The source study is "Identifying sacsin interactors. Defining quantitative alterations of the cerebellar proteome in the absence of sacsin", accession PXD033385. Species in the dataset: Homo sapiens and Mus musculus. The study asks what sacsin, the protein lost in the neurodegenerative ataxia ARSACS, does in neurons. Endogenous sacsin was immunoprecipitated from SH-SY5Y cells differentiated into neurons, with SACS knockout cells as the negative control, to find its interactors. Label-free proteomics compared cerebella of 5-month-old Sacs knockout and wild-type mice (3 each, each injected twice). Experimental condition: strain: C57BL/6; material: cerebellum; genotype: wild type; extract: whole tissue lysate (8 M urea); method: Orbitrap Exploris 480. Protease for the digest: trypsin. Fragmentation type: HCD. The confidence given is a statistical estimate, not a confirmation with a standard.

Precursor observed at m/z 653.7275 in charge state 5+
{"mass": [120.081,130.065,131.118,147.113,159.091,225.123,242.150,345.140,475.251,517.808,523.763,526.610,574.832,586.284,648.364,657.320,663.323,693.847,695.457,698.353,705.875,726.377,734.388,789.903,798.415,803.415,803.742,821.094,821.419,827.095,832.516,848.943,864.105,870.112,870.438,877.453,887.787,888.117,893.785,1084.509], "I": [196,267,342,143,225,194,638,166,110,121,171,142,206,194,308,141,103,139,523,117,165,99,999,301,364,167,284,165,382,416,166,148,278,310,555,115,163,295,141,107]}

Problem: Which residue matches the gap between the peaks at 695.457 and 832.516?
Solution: Delta = 137.059; match: histidine (H) (residue mass 137.059).

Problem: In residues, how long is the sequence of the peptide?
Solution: 29 residues in total.

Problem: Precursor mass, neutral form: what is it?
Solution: 3263.601 Da; that is (m/z − 1.00728) times 5.

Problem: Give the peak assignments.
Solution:
y1 147.113
y6 695.457
y7 832.516
y9^2+ 517.808
y10^2+ 574.832
y11^2+ 648.364
y12^2+ 705.875
y13^2+ 734.388
y14^2+ 798.415
y15^2+ 848.943
y16^2+ 877.453
y21^3+ 803.415
y22^3+ 827.095
y23^3+ 870.112
y24^3+ 893.785
b2 242.150
b5 586.284
b6 657.320
b12^2+ 663.323
y14-NH3^2+ 789.903
b2-NH3 225.123
int(QTD) 345.140
imm F 120.081
imm W 159.091
y21^3+ isotope 803.742

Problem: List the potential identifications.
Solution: LQTDQAEASRPQWGTQGDFNTTHPRPVVK (prob. 99%)